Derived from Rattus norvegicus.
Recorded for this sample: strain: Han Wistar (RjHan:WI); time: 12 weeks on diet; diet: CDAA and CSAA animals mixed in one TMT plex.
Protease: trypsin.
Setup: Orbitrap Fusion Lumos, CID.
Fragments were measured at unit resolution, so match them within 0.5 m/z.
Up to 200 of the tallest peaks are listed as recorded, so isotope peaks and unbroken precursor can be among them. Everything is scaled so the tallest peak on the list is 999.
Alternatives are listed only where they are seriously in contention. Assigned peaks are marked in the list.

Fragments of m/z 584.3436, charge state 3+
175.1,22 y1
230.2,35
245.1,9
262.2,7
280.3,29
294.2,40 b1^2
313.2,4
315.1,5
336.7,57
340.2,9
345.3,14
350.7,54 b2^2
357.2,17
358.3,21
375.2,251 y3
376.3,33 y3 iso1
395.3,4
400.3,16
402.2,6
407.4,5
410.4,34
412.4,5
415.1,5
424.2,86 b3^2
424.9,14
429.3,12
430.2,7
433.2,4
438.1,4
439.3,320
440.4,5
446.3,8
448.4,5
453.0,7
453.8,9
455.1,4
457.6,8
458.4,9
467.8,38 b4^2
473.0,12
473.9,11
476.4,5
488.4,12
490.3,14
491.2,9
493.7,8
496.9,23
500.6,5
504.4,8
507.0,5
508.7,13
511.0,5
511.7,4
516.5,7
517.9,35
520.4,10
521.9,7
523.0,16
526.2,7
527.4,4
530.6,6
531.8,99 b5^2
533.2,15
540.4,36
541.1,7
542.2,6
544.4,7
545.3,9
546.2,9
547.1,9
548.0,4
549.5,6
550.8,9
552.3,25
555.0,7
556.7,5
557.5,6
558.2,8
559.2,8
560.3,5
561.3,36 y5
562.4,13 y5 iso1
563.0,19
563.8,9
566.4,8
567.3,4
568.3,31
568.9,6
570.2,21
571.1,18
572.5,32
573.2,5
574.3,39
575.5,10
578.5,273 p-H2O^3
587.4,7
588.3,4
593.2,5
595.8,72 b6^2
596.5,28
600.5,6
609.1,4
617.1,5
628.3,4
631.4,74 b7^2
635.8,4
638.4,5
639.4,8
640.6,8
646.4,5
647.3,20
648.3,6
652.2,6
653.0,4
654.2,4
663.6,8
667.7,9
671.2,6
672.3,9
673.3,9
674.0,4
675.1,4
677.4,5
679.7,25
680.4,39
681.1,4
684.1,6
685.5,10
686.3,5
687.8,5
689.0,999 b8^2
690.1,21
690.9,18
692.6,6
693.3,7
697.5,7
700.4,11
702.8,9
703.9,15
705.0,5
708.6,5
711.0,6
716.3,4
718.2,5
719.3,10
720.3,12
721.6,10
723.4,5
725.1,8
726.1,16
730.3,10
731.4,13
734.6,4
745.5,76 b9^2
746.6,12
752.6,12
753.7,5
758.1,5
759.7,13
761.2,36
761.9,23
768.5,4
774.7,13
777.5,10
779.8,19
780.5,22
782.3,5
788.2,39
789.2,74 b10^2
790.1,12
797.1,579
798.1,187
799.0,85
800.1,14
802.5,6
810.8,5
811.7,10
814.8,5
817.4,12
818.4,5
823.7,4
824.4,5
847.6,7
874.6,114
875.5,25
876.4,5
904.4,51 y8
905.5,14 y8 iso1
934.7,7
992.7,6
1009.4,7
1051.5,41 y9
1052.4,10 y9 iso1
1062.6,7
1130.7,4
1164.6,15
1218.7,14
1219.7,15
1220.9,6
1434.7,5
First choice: (tmt)-K(tmt)IFSQQADLSR 0.99
Modified residues: a TMT 6/10/11-plex tag on the N-terminus and a TMT 6/10/11-plex tag on K1; Calculated monoisotopic mass: 1750.0143 Da; Mass error: -3.0 ppm; Cleavages seen: 10 of 10; Neutral mass: 1750.009 Da; Order taken from the database: none